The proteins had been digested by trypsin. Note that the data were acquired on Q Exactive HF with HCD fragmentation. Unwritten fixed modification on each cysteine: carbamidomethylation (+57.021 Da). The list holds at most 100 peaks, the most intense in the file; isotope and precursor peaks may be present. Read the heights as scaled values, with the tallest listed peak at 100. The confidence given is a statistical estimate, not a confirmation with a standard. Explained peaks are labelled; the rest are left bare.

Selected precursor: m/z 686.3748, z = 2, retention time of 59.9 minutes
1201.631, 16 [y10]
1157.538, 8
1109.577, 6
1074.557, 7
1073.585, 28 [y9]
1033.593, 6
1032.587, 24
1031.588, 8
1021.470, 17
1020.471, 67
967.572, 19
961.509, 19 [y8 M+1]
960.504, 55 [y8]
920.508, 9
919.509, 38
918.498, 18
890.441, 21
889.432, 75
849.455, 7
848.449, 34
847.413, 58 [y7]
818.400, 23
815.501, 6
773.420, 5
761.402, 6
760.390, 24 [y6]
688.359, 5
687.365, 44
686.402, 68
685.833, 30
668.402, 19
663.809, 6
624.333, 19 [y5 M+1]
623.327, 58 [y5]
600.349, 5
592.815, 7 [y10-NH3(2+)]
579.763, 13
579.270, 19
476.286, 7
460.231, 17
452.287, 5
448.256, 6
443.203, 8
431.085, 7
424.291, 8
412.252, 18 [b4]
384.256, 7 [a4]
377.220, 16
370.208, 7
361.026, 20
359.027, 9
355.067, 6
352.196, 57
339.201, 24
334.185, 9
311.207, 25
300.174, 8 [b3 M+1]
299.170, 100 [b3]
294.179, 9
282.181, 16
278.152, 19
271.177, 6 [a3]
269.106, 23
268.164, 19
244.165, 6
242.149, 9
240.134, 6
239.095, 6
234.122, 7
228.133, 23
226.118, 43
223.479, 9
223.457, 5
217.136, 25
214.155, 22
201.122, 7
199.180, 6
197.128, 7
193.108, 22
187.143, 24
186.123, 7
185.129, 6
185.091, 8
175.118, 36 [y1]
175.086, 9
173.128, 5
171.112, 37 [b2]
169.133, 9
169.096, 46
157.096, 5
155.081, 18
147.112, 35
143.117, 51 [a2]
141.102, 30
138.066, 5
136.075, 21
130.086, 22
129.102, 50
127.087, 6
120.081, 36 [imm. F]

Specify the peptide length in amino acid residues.
Its length is 12 residues.

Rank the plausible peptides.
#1 AVQIISHPFFGR (confidence 0.99)
Likely interfering peptide: LGPALATGNVVVMK (2+, m/z 685.39): 147.112 y1 | 268.164 b3 | 278.152 y2 | 339.201 b4 | 377.220 y3 | 452.287 b5 | 476.286 y4 | 918.498 y9 | 1031.588 y10